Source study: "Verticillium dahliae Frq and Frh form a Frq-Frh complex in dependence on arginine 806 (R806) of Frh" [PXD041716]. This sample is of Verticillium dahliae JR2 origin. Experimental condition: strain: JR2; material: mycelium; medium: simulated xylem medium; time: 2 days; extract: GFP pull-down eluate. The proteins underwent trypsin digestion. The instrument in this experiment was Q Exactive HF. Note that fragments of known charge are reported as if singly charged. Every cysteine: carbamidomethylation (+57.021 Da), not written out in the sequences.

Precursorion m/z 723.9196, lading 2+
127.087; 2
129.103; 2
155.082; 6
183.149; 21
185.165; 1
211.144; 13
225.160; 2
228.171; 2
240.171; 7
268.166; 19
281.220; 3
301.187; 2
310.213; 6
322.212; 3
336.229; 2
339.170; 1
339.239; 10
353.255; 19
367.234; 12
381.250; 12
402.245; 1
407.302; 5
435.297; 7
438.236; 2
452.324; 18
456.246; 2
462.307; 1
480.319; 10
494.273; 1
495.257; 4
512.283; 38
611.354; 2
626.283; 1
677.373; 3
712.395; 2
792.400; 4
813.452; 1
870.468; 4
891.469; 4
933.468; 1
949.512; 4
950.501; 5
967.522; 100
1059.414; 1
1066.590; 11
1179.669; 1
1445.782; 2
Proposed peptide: LGPIVPGTTVPNGPK [confident, 98%]
Mass error: +0.3 ppm | Share of listed intensity explained: 85% | Cleavages seen: 9 of 14 | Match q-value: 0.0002 | Organism: Verticillium dahliae | Cleavage: one end was not made by the enzyme | Residues whose order the peaks leave open: L1-P3, P11-N12, G13-K15
Annotated peaks:
127.087; 2 = internal-GP-CO
129.103; 2 = y1-H2O
155.082; 6 = internal-GP
183.149; 21 = internal-PI-CO
185.165; 1 = unassigned
211.144; 13 = internal-PI
225.160; 2 = unassigned
228.171; 2 = unassigned
240.171; 7 = a3
268.166; 19 = b3
281.220; 3 = unassigned
301.187; 2 = y3
310.213; 6 = internal-PIV
322.212; 3 = unassigned
336.229; 2 = unassigned
339.170; 1 = unassigned
339.239; 10 = unassigned
353.255; 19 = a4
367.234; 12 = internal-GPIV
381.250; 12 = b4
402.245; 1 = unassigned
407.302; 5 = unassigned
435.297; 7 = unassigned
438.236; 2 = unassigned
452.324; 18 = a5
456.246; 2 = internal-PGTTV
462.307; 1 = b5-H2O
480.319; 10 = b5
494.273; 1 = unassigned
495.257; 4 = y5-NH3
512.283; 38 = y5
611.354; 2 = y6
626.283; 1 = unassigned
677.373; 3 = unassigned
712.395; 2 = y7
792.400; 4 = unassigned
813.452; 1 = y8
870.468; 4 = y9
891.469; 4 = unassigned
933.468; 1 = unassigned
949.512; 4 = y10-H2O
950.501; 5 = y10-NH3
967.522; 100 = y10
1059.414; 1 = unassigned
1066.590; 11 = y11
1179.669; 1 = y12
1445.782; 2 = unassigned